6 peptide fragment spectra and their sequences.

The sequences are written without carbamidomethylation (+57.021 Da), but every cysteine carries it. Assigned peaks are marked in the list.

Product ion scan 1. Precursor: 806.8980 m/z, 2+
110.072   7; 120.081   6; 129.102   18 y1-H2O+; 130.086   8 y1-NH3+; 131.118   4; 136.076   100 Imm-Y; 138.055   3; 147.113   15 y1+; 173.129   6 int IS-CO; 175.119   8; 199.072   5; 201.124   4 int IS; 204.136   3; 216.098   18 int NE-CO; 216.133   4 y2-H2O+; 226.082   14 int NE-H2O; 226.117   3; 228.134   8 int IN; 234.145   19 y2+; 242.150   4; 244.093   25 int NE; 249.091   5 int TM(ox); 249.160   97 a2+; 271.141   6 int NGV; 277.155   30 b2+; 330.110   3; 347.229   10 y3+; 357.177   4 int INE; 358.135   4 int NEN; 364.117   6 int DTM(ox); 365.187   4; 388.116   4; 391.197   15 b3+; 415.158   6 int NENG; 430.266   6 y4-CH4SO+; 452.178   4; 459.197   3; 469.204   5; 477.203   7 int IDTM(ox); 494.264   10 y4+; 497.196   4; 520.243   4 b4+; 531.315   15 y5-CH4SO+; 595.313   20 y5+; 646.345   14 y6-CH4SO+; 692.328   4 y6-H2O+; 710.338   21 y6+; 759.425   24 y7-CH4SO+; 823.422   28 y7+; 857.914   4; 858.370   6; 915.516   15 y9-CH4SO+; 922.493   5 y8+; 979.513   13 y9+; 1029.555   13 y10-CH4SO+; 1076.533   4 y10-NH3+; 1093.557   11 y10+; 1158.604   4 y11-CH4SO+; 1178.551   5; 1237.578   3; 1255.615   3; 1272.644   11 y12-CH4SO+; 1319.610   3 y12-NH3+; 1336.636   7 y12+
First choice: YINENGVIDTM(ox)ISK
Certainty: very high
Not ruled out: none close
Elemental formula: C69H113N17O25S | Theoretical neutral mass: 1611.7814 Da | Mass error: +0.0 ppm

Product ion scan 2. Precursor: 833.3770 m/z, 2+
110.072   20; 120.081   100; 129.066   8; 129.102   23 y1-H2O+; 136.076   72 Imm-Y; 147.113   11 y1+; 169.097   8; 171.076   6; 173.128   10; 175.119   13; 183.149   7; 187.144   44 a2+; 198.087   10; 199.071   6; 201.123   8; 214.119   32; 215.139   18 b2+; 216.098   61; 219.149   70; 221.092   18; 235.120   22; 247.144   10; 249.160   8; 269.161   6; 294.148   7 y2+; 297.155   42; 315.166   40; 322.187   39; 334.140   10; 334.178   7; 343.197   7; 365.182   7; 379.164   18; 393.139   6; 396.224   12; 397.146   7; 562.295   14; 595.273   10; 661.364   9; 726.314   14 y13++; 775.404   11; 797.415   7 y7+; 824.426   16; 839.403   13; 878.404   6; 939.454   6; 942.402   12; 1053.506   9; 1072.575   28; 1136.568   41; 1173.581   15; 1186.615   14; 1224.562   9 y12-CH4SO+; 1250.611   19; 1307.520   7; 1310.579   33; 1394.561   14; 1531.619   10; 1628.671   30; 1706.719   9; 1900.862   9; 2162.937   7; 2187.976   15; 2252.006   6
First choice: TLYGGDMMTTTSIM(ox)K
Certainty: high
Not ruled out: none close
Elemental formula: C69H116N16O25S3 | Theoretical neutral mass: 1664.7460 Da | Mass error: -3.9 ppm

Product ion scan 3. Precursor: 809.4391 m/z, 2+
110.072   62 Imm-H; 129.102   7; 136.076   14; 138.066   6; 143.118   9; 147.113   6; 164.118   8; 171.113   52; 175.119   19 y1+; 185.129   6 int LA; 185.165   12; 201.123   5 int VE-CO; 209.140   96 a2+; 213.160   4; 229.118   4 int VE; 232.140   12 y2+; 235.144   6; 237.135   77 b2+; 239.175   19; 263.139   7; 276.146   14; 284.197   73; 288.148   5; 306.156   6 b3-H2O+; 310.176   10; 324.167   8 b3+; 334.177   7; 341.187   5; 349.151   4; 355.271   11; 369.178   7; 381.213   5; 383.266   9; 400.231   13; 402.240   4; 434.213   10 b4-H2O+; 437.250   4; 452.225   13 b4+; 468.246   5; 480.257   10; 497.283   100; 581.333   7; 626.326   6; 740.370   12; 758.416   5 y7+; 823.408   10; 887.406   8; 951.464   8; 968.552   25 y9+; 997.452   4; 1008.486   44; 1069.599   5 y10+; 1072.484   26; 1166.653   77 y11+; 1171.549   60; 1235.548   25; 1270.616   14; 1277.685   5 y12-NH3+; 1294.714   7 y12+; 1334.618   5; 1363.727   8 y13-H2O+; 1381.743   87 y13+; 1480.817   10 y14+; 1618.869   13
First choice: HVSQPTPLAQVVEGR
Certainty: very high
Not ruled out: none close
Elemental formula: C70H116N22O22 | Theoretical neutral mass: 1616.8635 Da | Mass error: +0.1 ppm

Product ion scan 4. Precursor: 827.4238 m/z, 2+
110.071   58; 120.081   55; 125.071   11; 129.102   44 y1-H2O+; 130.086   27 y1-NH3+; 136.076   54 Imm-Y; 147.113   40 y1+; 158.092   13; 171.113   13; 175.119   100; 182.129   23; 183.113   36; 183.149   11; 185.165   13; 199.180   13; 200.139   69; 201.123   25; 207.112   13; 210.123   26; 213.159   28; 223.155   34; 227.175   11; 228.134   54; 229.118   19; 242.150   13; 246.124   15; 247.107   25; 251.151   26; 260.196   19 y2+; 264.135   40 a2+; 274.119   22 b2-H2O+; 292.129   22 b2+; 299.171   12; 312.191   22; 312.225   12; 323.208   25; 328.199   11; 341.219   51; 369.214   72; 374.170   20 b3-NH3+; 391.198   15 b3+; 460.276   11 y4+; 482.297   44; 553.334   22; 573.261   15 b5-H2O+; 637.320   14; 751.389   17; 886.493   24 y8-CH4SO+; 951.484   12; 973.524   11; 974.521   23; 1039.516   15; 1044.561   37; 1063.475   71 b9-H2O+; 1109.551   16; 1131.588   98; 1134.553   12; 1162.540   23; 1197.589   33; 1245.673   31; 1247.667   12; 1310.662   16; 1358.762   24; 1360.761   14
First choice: QYVEALTEM(ox)IAELK
Certainty: high
Not ruled out: none close
Elemental formula: C73H120N16O25S | Theoretical neutral mass: 1652.8331 Da | Mass error: -0.0 ppm

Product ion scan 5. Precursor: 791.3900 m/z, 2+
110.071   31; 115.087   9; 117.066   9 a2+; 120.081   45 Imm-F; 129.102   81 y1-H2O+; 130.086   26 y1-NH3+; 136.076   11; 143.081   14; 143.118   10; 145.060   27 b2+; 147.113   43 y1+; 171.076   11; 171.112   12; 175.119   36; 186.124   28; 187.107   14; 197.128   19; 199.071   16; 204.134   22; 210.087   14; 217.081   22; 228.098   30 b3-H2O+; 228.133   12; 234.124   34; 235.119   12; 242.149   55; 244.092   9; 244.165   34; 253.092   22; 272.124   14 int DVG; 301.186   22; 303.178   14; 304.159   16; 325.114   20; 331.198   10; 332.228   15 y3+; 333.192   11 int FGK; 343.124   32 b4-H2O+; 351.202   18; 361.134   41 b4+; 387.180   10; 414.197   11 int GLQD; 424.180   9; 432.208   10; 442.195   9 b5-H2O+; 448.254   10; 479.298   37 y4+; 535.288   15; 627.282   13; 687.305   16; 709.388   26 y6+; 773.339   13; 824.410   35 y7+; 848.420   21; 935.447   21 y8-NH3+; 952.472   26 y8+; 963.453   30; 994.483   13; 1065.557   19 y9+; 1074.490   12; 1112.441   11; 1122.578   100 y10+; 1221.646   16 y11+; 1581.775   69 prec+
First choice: GSTDVGLQDTEFGKK
Certainty: very high
Not ruled out: none close
Elemental formula: C67H108N18O26 | Theoretical neutral mass: 1580.7682 Da | Mass error: -1.7 ppm

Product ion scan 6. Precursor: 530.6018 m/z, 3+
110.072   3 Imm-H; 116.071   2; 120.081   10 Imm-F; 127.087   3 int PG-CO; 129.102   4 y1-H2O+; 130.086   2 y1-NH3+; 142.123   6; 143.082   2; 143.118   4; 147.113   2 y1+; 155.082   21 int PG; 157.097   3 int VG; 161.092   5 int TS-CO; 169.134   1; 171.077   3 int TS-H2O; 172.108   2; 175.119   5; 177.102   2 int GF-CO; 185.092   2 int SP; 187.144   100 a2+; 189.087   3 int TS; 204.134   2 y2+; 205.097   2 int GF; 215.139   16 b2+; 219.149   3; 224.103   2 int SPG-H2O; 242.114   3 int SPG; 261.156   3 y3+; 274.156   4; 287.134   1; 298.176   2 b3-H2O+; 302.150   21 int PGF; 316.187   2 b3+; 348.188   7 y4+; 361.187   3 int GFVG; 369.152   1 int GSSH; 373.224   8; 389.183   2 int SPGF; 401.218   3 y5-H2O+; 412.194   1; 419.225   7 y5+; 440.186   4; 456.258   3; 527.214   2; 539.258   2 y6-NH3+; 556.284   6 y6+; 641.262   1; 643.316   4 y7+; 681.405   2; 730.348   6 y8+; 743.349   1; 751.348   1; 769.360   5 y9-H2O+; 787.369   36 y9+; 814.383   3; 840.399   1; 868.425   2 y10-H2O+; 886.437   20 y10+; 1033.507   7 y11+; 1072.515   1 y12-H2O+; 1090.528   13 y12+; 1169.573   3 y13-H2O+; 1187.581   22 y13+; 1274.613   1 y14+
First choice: TITSPGFVGSSHASGGK
Certainty: very high
Not ruled out: none close
Elemental formula: C68H108N20O24 | Theoretical neutral mass: 1588.7845 Da | Mass error: -0.6 ppm

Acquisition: The study's record names Spodoptera frugiperda and Trichoplusia ni. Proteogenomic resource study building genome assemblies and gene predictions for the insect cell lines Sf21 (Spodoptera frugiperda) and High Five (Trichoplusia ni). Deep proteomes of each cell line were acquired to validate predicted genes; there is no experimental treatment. Protease used: trypsin. Multiply charged fragments may be listed at their singly charged m/z, since the data were charge-deconvoluted.